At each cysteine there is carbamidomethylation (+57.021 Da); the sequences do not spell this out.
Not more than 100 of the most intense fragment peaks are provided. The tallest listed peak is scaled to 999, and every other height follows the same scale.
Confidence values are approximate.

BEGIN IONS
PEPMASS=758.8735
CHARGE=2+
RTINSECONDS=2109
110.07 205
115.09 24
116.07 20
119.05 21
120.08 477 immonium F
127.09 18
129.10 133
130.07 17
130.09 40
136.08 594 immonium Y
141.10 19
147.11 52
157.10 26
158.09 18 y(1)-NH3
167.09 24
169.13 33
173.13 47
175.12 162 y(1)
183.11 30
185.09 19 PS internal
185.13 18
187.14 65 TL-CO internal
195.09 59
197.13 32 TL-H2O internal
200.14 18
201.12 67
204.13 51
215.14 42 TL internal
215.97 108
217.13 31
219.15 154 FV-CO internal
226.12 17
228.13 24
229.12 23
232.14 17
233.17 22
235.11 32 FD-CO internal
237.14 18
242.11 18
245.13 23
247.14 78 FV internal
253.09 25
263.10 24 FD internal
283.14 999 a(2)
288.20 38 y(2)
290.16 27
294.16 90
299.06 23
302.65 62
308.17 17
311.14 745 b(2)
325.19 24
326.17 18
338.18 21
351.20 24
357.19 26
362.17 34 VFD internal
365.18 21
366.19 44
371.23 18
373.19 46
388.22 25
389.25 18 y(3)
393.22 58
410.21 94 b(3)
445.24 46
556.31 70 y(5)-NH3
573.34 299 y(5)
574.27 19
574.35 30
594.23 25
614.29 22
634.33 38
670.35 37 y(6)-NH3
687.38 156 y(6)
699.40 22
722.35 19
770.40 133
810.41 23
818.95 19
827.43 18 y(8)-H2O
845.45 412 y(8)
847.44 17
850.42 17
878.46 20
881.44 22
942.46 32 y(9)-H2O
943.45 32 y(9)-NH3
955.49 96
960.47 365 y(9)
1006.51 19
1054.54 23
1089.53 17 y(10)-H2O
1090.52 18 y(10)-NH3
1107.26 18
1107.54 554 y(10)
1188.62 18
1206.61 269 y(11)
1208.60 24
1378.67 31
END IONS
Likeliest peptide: YFVFDSANPSTLR (99%)
PTMs: none | Calculated mass: 1515.7358 Da | Precursor error: -2.2 ppm | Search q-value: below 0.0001 | Protein's organism: Echinococcus multilocularis | Precursor neutral mass: 1515.732 Da | Order not fixed by the main ion series: Y1-F2, S6-A7, P9-S10
Probably mixed in: GVHVPGSPFQLTVGQPVEGGPSK [z=3] - y(1) 147.11, b(2) 157.10, b(3) 294.16, y(4) 388.22, b(4) 393.22, y(5) 445.24, b(7) 634.33, y(8) 770.40, y(10) 955.49, b(10) 1006.51

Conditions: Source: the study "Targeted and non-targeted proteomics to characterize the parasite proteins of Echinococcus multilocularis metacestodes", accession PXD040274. Organism(s): Echinococcus multilocularis. Conditions of this sample: material: metacestode vesicle tissue; method: nanoLC C18, Q Exactive, data-dependent label-free. Cleavage enzyme: trypsin. Fragmentation was carried out by HCD.